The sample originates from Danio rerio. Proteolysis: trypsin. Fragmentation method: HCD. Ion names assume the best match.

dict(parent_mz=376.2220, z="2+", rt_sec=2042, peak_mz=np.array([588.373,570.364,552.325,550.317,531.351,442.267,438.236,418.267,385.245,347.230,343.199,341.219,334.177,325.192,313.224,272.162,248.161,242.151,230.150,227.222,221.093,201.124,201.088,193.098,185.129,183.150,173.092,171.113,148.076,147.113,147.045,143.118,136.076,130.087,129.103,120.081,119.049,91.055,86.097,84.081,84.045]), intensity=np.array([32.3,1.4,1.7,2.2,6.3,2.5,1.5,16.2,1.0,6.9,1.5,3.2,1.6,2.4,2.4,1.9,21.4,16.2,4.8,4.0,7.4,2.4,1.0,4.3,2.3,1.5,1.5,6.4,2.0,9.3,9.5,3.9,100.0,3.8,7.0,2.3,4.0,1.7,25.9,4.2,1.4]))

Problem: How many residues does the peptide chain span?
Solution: 7 amino acid residues.

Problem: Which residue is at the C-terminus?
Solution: Lysine, written K.

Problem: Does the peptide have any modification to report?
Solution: No modification to report.

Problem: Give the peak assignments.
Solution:
ion	m/z
y1 +K	147.11
y2 +T	248.16
y3 +V	347.23
y4 +A	418.27
y5 +I	531.35
y6 +G	588.37
b2 +YG	221.09
b3 +I	334.18
y1-H2O	129.10
y1-NH3	130.09
y2-H2O	230.15
y4-NH3^2	201.12
y6-H2O	570.36
a2	193.10
int GI-CO	143.12
int GI	171.11
int IA	185.13
int GIA	242.15
int AVT	272.16
int GIAV	341.22
int IAVT	385.25
immonium K-NH3	84.08
immonium L/I	86.10
immonium Y	136.08

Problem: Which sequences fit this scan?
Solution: {"YGIAVTK": "99%"}

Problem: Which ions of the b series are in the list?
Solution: b2 and b3.